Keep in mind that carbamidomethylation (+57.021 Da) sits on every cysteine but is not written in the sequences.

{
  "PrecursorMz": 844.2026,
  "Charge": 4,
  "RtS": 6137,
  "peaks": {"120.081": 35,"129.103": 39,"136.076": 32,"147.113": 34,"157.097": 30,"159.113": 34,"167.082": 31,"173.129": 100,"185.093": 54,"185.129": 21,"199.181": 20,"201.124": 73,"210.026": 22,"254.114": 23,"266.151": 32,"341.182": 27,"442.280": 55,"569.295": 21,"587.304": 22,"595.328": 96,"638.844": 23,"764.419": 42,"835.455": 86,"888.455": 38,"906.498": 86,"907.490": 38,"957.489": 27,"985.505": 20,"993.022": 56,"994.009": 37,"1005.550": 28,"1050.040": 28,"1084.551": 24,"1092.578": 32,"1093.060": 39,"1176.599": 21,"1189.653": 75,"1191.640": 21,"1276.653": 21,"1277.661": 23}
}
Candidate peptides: {"SISALDLVKENAKVDSADGAISPSVAAFDELLK": "90%"}
Mods: none
Share of listed intensity explained: 77%
Cleavages seen: 12 of 32
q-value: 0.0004
Source protein: C-CAP/cofactor C-like domain-containing protein (AXG93_613s1030, A0A176VNS2)
Protein's organism: Marchantia polymorpha
Assignments: imm F (120.081) | y1-H2O (129.103) | y1 (147.113) | int(SP-CO) (157.097) | int(SP-H2O) (167.082) | a2 (173.129) | int(SP) (185.093) | int(AL) (185.129) | b2 (201.124) | b4-H2O (341.182) | b6-H2O (569.295) | b6 (587.304) | y11(2+) (595.328) | y12(2+) (638.844) | y6 (764.419) | y7 (835.455) | y8 (906.498) | b19(2+) (957.489) | b20(2+) (993.022) | y20-H2O(2+) (994.009) | y9 (1005.550) | b22-NH3(2+) (1084.551) | y10 (1092.578) | b22(2+) (1093.060) | b24-NH3(2+) (1176.599) | y11 (1189.653) | y12 (1276.653) | y12 M+1 (1277.661)

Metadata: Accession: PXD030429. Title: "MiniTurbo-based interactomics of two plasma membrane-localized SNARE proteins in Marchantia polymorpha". Sample organism: Marchantia polymorpha. Streptavidin or Myc-Trap pulldown, on-bead trypsin digestion, stage-tip desalting; nanoLC C18 (EASY-nLC) coupled to Q Exactive (Plus), DDA Top10/Top15 HCD. Digest: trypsin. Note that the data were acquired on Q Exactive with HCD fragmentation.